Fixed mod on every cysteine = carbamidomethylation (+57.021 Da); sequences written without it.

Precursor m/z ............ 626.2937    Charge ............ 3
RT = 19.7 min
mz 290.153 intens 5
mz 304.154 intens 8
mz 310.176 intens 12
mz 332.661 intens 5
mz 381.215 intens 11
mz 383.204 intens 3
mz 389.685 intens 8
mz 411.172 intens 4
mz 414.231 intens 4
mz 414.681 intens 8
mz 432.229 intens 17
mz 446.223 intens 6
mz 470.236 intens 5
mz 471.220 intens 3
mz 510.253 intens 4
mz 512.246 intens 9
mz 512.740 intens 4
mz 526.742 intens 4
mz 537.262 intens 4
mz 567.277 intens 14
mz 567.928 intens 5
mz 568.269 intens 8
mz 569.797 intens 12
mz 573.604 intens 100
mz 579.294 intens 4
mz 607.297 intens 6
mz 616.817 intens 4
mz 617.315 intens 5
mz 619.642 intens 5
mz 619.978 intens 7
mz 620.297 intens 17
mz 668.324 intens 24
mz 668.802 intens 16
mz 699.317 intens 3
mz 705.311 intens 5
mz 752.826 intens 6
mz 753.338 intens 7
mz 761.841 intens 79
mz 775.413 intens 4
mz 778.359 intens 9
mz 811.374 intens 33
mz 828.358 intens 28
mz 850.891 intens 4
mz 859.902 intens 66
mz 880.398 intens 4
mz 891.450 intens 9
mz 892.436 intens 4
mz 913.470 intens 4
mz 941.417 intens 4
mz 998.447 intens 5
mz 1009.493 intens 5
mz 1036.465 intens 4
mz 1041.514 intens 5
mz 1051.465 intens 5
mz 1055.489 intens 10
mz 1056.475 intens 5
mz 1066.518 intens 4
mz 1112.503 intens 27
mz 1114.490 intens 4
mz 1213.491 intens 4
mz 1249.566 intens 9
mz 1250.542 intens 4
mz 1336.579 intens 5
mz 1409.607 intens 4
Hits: {"GTPVWSHGGGLCTGEAYK": "secure, 99%"}
Modifications: only the fixed ones
Monoisotopic mass: 1875.8574 Da
Precursor mass error: +1.0 ppm
Cleavages seen: 14 of 17
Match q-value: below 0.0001
Protein match: YdhG-like domain-containing protein (MXAN_5406, Q1D1C0)
Residues: 53-70
Organism: Myxococcus xanthus
Order not shown by the fragments: G1-T2, Y17-K18
Peak assignments: 310.176 y2, 381.215 y3, 510.253 y4, 567.277 y5, 668.324 y6, 828.358 y7, 414.681 y7²⁺, 471.220 y8²⁺, 1055.489 y10, 1112.503 y11, 1249.566 y12, 668.802 y13²⁺, 761.841 y14²⁺, 811.374 y15²⁺, 859.902 y16²⁺, 573.604 y16³⁺, 850.891 y16-H2O²⁺, 383.204 internal-PVW, 607.297 internal-PVWSH

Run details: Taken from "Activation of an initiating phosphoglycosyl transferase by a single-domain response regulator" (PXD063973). The biological material was derived from Myxococcus xanthus DK 1622. The sample: strain: DK1622 background; material: cells. Digestion enzyme: trypsin. The instrument in this experiment was Orbitrap Exploris 480; ions were fragmented by HCD.